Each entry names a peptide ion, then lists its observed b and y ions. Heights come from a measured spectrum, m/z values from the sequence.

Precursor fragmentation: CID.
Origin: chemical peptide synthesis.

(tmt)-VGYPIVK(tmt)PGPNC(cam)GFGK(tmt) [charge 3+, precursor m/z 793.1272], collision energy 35
329.239	11	b1
376.276	4	y1
386.260	15	b2
433.297	9	y2
456.234	1	y6(2+)
504.760	4	y7(2+)
533.271	2	y8(2+)
549.323	40	b3
580.366	3	y3
581.797	13	y9(2+)
608.397	100	b7(2+)
637.387	10	y4
646.376	3	b4
656.923	3	b8(2+)
685.434	15	b9(2+)
733.960	3	b10(2+)
759.460	12	b5
760.426	35	y10(2+)
797.418	3	y5
809.961	8	y11(2+)
858.529	12	b6
866.503	4	y12(2+)
870.997	3	b12(2+)
899.508	4	b13(2+)
911.461	2	y6
915.029	73	y13(2+)
973.042	3	b14(2+)
996.561	8	y14(2+)
1001.553	2	b15(2+)
1008.513	8	y7
1025.071	31	y15(2+)
1065.535	6	y8
1162.588	52	y9
1215.786	12	b7
1369.861	1	b9

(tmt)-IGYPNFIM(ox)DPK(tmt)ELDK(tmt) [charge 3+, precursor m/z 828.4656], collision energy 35
376.276	8	y1
563.339	4	b3
594.374	100	y6(2+)
604.387	1	y3
651.887	1	y7(2+)
733.429	1	y4
774.435	1	b5
921.503	1	b6
940.505	1	b12(2+)
961.029	5	y12(2+)
1034.587	1	b7
1054.561	10	b14(2+)
1071.071	3	y14(2+)
1187.740	2	y6
1296.650	15	b9

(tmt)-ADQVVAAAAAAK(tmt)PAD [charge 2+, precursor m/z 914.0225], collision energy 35
301.207	2	b1
416.234	18	b2
543.311	1	y10(2+)
544.293	13	b3
642.380	5	y12(2+)
643.361	19	b4
659.393	10	y4
730.430	10	y5
742.430	20	b5
763.922	100	y14(2+)
801.467	12	y6
811.985	4	b13(2+)
813.467	18	b6
847.504	20	b14(2+)
872.504	14	y7
884.504	20	b7
943.541	12	y8
955.541	17	b8
1014.578	11	y9
1026.578	14	b9
1085.615	15	y10
1097.615	12	b10
1168.652	10	b11
1184.684	13	y11
1283.752	3	y12
1411.811	7	y13
1525.910	2	b12
1526.838	3	y14

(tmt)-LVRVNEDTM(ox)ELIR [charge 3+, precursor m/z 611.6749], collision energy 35
401.287	20	y3
528.306	100	b7(2+)
598.424	40	b3
716.869	60	b10(2+)
773.411	60	b11(2+)
778.413	40	y6
829.953	20	b12(2+)

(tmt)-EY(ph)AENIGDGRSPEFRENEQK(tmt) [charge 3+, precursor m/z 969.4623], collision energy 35
359.213	1	b1
376.276	2	y1
504.334	3	y2
590.320	11	y7(2+)
602.242	1	b2
633.377	2	y3
703.367	13	y9(2+)
746.883	3	y10(2+)
747.420	5	y4
751.330	1	b11(2+)
802.322	4	b4
824.934	3	y11(2+)
853.445	100	y12(2+)
864.377	3	b13(2+)
876.462	4	y5
910.958	7	y13(2+)
916.365	12	b5
939.469	10	y14(2+)
996.011	3	y15(2+)
1015.962	1	b15(2+)
1029.449	3	b6
1032.564	1	y6
1053.032	2	y16(2+)
1080.484	2	b16(2+)
1086.471	1	b7
1137.505	1	b17(2+)
1153.072	4	y18(2+)
1179.632	3	y7
1201.498	35	b8
1266.056	1	b19(2+)
1308.675	1	y8
1405.727	2	y9

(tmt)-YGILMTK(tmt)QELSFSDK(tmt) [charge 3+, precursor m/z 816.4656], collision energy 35
376.276	62	y1
393.234	8	b1
450.255	9	b2
491.303	5	y2
527.785	1	y7(2+)
563.339	16	b3
578.335	14	y3
633.388	20	b7(2+)
676.423	16	b4
697.418	13	b8(2+)
725.403	12	y4
761.939	86	b9(2+)
770.443	11	y9(2+)
812.435	1	y5
818.481	2	b10(2+)
820.967	1	y10(2+)
861.997	23	b11(2+)
886.487	15	y11(2+)
908.511	4	b6
925.519	23	y6
935.531	8	b12(2+)
943.029	23	y12(2+)
979.047	6	b13(2+)
999.571	9	y13(2+)
1028.082	37	y14(2+)
1036.561	100	b14(2+)
1054.562	8	y7
1182.620	6	y8
1265.769	2	b7

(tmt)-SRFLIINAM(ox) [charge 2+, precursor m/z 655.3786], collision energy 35
237.090	4	y2
317.202	1	b1
351.133	3	y3
367.232	3	b4(2+)
423.774	10	b5(2+)
464.217	4	y4
473.303	4	b2
480.316	18	b6(2+)
537.337	75	b7(2+)
572.856	100	b8(2+)
577.301	3	y5
620.372	2	b3
733.456	7	b4
846.540	18	b5
959.624	25	b6
1073.667	12	b7
1144.704	13	b8

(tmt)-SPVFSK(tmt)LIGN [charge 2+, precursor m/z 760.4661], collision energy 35
317.202	25	b1
414.255	2	b2
416.250	2	y4
430.774	4	y6(2+)
513.323	12	b3
552.845	23	b6(2+)
553.842	1	y8(2+)
602.369	7	y9(2+)
609.387	74	b7(2+)
660.392	12	b4
665.929	100	b8(2+)
694.439	87	b9(2+)
747.424	4	b5
773.508	3	y5
860.540	10	y6
1007.609	9	y7
1104.682	2	b6
1106.677	2	y8
1203.730	43	y9

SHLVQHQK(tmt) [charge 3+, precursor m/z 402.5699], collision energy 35
225.098	26	b2
252.671	3	y2(2+)
321.200	10	y3(2+)
338.182	13	b3
351.688	10	b6(2+)
376.276	27	y1
385.230	79	y4(2+)
415.717	9	b7(2+)
434.764	19	y5(2+)
437.251	3	b4
491.306	100	y6(2+)
504.334	15	y2
559.835	5	y7(2+)
565.309	5	b5
641.393	3	y3
702.368	3	b6

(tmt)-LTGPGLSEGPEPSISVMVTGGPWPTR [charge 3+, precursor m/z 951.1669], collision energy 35
280.153	1	y4(2+)
328.679	2	y5(2+)
343.254	5	b1
373.219	24	y3
385.701	1	y7(2+)
444.302	7	b2
501.323	7	b3
551.279	4	y10(2+)
559.299	2	y4
598.376	2	b4
600.813	3	y11(2+)
644.329	5	y12(2+)
655.398	2	b5
656.352	48	y5
700.871	2	y13(2+)
713.373	79	y6
744.387	1	y14(2+)
768.482	33	b6
770.394	88	y7
792.914	33	y15(2+)
855.514	18	b7
857.435	10	y16(2+)
871.442	52	y8
905.961	14	y17(2+)
934.472	26	y18(2+)
970.510	26	y9
984.556	38	b8
998.993	7	y19(2+)
1041.578	100	b9
1042.510	25	y20(2+)
1101.551	37	y10
1127.562	3	y22(2+)
1138.631	4	b10
1176.089	3	y23(2+)
1200.619	7	y11
1204.599	3	y24(2+)
1255.123	5	y25(2+)
1267.673	75	b11
1287.651	24	y12
1364.726	2	b12
1400.735	2	y13
1451.758	4	b13
1564.842	19	b14
1584.820	6	y15
1651.874	2	b15
1750.943	6	b16
1881.983	1	b17
1981.051	2	b18